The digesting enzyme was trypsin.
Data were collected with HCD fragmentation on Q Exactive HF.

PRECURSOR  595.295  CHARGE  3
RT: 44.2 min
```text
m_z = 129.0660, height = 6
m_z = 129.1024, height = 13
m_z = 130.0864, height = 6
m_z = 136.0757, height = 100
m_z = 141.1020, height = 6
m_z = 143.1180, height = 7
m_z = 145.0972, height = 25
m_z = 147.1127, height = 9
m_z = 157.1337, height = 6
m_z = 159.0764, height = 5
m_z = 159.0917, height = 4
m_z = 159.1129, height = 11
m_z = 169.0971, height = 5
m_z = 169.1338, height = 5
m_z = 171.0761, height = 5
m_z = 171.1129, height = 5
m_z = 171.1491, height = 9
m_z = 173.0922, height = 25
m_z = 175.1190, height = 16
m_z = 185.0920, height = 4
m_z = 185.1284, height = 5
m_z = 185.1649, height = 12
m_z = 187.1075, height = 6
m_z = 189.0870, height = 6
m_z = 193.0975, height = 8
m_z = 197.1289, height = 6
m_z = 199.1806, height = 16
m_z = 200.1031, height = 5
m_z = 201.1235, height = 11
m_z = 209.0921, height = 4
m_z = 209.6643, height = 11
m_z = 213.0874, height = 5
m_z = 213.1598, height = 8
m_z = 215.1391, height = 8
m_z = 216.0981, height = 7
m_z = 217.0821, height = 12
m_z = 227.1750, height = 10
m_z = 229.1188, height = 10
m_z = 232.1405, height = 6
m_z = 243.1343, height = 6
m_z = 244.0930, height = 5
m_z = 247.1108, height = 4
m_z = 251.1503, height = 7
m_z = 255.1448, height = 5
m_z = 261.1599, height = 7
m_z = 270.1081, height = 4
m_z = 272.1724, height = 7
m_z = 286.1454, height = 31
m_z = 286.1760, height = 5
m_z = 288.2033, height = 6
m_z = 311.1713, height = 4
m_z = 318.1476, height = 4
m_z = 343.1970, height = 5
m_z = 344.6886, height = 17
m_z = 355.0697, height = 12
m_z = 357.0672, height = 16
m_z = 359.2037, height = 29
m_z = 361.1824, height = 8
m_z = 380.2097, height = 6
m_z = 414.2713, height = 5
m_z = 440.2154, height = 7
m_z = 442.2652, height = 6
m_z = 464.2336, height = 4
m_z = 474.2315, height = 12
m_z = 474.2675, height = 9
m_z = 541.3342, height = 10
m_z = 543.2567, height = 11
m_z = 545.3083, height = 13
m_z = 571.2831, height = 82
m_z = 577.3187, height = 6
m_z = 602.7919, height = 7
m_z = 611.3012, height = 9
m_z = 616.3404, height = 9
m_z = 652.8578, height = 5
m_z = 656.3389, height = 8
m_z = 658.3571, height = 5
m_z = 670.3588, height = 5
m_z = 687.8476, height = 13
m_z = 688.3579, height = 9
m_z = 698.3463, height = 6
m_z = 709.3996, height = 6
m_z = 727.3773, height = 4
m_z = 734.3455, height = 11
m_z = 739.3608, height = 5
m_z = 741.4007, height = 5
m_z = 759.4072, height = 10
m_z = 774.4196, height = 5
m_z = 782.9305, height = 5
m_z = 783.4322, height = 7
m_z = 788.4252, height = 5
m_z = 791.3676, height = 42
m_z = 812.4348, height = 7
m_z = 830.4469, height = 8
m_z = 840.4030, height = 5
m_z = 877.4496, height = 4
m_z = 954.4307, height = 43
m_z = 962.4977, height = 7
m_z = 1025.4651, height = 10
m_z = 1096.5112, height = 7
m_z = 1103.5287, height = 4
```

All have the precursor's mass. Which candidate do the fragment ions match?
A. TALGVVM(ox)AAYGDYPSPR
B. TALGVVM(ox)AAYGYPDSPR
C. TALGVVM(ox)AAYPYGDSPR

B = TALGVVM(ox)AAYGYPDSPR. Count the b and y ions that match: 16 for A, 18 for B and 16 for C.

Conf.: 0.99
Fragment assignments:
175.1190	y1
272.1724	y2
359.2037	y3
474.2315	y4
571.2831	y5
286.1454	y5 2+
734.3455	y6
791.3676	y7
954.4307	y8
1025.4651	y9
1096.5112	y10
173.0922	b2
286.1760	b3
343.1970	b4
442.2652	b5
541.3342	b6
759.4072	b8
830.4469	b9
255.1448	y2-NH3
670.3588	b7-H2O
741.4007	b8-H2O
812.4348	b9-H2O
145.0972	a2
414.2713	a5
143.1180	int(LG-CO)
157.1337	int(AL-CO)
171.1129	int(LG)
185.0920	int(SP)
185.1284	int(AL)
213.0874	int(PD)
247.1108	int(VM(ox))
318.1476	int(VM(ox)A)
136.0757	immonium Y